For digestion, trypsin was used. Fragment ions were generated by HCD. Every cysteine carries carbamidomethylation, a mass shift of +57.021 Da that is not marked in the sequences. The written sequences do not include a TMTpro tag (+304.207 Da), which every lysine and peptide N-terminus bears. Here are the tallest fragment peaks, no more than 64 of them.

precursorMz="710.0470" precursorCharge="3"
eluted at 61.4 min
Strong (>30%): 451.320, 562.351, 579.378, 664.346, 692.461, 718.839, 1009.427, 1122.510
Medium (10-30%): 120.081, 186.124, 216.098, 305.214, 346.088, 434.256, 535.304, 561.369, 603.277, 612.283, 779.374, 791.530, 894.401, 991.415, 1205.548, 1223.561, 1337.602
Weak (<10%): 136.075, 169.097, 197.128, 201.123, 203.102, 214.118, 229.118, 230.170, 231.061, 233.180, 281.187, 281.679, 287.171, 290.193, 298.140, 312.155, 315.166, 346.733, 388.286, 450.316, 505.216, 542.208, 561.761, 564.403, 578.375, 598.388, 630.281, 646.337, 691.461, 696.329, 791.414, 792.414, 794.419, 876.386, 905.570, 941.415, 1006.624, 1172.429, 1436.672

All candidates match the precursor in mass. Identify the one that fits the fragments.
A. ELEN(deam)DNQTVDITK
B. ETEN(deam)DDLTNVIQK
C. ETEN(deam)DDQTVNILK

B. Match counts for b and y ions: 3 for A, 18 for B and 10 for C.

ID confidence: confident, 99%
Peak identities: 186.12: internal NV-CO, 201.12: internal DL-CO, 214.12: internal NV, 216.10: internal TN, 229.12: internal DL, 231.06: internal N(deam)D, 281.68: y_2-NH3++, 290.19: y_2++, 305.21: intact tag, 315.17: internal TNV, 346.09: internal N(deam)DD, 346.73: y_3++, 434.26: b_1, 451.32: y_1, 535.30: b_2, 561.37: y_2-H2O, 562.35: y_2-NH3, 579.38: y_2, 646.34: b_3-H2O, 664.35: b_3, 692.46: y_3, 779.37: b_4, 791.53: y_4, 876.39: b_5-H2O, 894.40: b_5, 905.57: y_5, 991.42: b_6-H2O, 1006.62: y_6, 1009.43: b_6, 1122.51: b_7, 1205.55: b_8-H2O, 1223.56: b_8, 1337.60: b_9, 1436.67: b_10